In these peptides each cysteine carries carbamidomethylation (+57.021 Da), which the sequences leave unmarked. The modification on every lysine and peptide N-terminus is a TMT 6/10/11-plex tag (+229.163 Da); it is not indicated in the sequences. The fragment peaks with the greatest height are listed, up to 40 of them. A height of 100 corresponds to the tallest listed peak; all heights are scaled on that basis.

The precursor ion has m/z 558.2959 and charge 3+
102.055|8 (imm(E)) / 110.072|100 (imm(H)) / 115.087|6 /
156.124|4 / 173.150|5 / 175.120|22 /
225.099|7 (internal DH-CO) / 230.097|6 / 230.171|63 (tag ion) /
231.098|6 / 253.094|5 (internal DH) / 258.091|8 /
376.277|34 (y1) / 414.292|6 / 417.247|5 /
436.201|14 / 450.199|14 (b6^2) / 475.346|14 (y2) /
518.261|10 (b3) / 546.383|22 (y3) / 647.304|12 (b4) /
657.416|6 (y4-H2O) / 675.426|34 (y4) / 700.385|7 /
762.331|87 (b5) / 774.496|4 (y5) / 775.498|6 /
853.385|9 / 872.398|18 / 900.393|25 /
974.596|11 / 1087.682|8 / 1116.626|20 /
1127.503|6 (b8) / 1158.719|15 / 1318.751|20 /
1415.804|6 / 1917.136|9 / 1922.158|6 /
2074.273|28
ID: CGAEDHVEAVK
Reliability: 99%
Formula: C65[13C]8H119N17[15N]2O23S
Calculated mass: 1671.8656 Da
Error: +0.2 ppm
Backbone bonds with an ion: 8 of 10
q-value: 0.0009
Protein: Alanyl-tRNA editing protein Aarsd1 (AARSD1, Q9BTE6)
Taxon: Homo sapiens
Measured neutral mass: 1671.866 Da
Order not shown by the fragments: C1-A3

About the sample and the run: Origin (species): Homo sapiens. Experimental condition: strain: iPSC line with NKX2-1 GFP and SFTPC tdTomato reporters; material: iPSC-derived alveolar epithelial type 2 cells; genotype: doxycycline-inducible KRAS G12D in AAVS1; extract: whole proteome; tmt mix: doxycycline vs vehicle. The protease used was trypsin. Spectra were acquired on Q Exactive HF-X. Processing: isotope clusters collapsed and converted to charge 1; other peaks left as measured.